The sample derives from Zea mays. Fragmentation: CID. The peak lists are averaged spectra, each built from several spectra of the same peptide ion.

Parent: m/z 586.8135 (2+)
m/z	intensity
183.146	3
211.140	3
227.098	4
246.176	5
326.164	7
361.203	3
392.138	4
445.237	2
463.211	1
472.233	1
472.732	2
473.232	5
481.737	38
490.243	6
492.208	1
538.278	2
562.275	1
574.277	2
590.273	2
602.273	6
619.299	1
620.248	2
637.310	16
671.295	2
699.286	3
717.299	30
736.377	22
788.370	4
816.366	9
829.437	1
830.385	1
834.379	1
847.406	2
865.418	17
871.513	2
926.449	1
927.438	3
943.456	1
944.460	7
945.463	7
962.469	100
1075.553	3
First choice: PIPEVFEDVK
Probability: 0.99
PTMs: none; Chemical formula: C55H85N11O17; Calculated mass: 1171.6125 Da; Intensity explained: 89%; Order not fixed by the main ion series: V9-K10
Annotation:
962.469 → y_8
481.737 → y_8++
717.299 → int. PEVFED
736.377 → y_6
865.418 → y_7
637.310 → y_5
945.463 → y_8-H2O 13C
326.164 → int. PEV
944.460 → y_8-H2O
490.243 → y_4
602.273 → int. PEVFE
473.232 → int. PEVF
246.176 → y_2
227.098 → int. PE
392.138 → int. FED
211.140 → b_2
361.203 → y_3
1075.553 → y_9
927.438 → b_8
183.146 → a_2
538.278 → y_9++
472.732 → y_8-H2O++
847.406 → y_7-H2O
619.299 → y_5-H2O
472.233 → y_4-H2O